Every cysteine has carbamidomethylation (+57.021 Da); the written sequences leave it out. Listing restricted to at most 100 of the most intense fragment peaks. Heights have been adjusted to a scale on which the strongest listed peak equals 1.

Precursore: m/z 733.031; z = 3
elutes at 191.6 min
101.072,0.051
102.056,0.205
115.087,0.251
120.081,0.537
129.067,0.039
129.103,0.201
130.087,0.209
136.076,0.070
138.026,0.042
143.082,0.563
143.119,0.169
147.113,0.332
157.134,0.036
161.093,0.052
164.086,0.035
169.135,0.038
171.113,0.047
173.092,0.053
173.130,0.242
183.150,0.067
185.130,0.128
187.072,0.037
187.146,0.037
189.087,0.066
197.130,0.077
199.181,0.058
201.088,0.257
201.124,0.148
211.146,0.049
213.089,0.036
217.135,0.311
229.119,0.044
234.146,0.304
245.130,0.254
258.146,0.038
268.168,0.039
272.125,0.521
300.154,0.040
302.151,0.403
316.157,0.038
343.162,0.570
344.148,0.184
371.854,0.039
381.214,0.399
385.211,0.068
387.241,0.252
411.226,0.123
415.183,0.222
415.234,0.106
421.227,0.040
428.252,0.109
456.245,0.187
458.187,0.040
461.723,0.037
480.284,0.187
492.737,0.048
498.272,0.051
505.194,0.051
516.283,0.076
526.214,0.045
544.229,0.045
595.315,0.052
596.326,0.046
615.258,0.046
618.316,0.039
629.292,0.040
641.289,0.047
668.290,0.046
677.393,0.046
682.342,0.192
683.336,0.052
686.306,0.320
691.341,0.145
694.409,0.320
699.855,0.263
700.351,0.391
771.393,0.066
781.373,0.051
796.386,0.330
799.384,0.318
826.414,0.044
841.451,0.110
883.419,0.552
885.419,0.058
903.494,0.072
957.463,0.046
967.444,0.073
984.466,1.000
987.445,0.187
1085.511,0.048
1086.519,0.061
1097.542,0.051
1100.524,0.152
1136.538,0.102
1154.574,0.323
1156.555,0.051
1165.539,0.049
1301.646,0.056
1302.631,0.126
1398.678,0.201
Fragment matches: {"y1 +K": 147.11, "y2 +S": 234.15, "y3 +F": 381.21, "y4 +V": 480.28, "y5 +D": 595.32, "y6 +S": 682.34, "y7 +N": 796.39, "y8 +S": 883.42, "y9 +T": 984.47, "y9++": 492.74, "y10 +I": 1097.54, "y11 +G": 1154.57, "y12 +F": 1301.65, "y13++ +P": 699.86, "b2 +AA": 143.08, "b3 +E": 272.13, "b4 +A": 343.16, "b5 +I": 456.25, "b7 +DD": 686.31, "b8 +I": 799.38, "b11 +PFG": 1100.52, "y1-H2O": 129.10, "y1-NH3": 130.09, "y9-NH3": 967.44, "y13-NH3++": 691.34, "b7-H2O": 668.29, "b8-H2O": 781.37, "a2": 115.09, "a5": 428.25, "a8": 771.39, "internal GI-CO": 143.12, "internal AI-CO": 157.13, "internal TS-CO": 161.09, "internal GI": 171.11, "internal AE-CO": 173.09, "internal IP-CO": 183.15, "internal AI": 185.13, "internal TS": 189.09, "internal AE": 201.09, "internal ID-CO": 201.12, "internal IP": 211.15, "internal PF-CO": 217.14, "internal ID": 229.12, "internal PF": 245.13, "internal AID": 300.15, "internal PFG": 302.15, "internal IDD": 344.15, "internal AEAI": 385.21, "internal AIDD": 415.18, "internal IPFG": 415.23, "internal PFGIT": 516.28, "imm E": 102.06, "imm F": 120.08, "y13++ M+1": 700.35}
Candidates, best first:
  AAEAIDDIPFGITSNSDVFSK [99%]
Explained intensity: 78%; Bond coverage: 18 of 20; Organism: Homo sapiens; Precursor neutral mass: 2196.071 Da; Residues whose order the peaks leave open: none

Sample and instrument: Biological source: Homo sapiens. Recorded for this sample: method: Q Exactive, LC-MS/MS. Fragment ions were generated by HCD.